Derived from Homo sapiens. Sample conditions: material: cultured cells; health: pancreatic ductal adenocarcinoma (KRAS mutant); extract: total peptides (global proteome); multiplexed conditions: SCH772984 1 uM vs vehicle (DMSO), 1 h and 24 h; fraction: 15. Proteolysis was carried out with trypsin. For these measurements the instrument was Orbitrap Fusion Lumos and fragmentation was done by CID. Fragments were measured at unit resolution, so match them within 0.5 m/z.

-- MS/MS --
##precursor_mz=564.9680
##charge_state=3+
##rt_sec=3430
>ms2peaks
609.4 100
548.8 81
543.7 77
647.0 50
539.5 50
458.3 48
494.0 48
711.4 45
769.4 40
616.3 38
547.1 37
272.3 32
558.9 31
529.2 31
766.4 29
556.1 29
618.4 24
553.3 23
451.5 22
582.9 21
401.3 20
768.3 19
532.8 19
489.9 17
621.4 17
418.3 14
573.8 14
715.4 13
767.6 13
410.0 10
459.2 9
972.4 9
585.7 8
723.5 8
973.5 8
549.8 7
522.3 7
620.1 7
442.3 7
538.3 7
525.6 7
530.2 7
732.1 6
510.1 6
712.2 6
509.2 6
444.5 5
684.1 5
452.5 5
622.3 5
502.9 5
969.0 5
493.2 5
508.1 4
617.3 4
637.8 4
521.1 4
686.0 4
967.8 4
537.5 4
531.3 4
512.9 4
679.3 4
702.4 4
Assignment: [TMTpro]-AVTLEC[Carbamidomethyl]VSAGEPR
Estimated probability: 99%
Modified residues: a TMTpro tag on the N-terminus and carbamidomethylation on C6 | Calculated monoisotopic mass: 1691.8837 Da | Mass error: -0.9 ppm | Share of listed intensity explained: 45% | Protein's organism: Homo sapiens | Observed mass: 1691.882 Da | Order not fixed by the main ion series: A1-L4, P12-R13
Labelled peaks:
272.3 y2
401.3 y3
458.3 y4
529.2 y5
616.3 y6
715.4 y7
502.9 y9++
410.0 b5++
489.9 b6++
539.5 b7++
582.9 b8++
618.4 b9++
647.0 b10++
711.4 b11++
573.8 b8-H2O++
609.4 b9-H2O++ or y11++
459.2 y4 M+1
530.2 y5 M+1
617.3 y6 M+1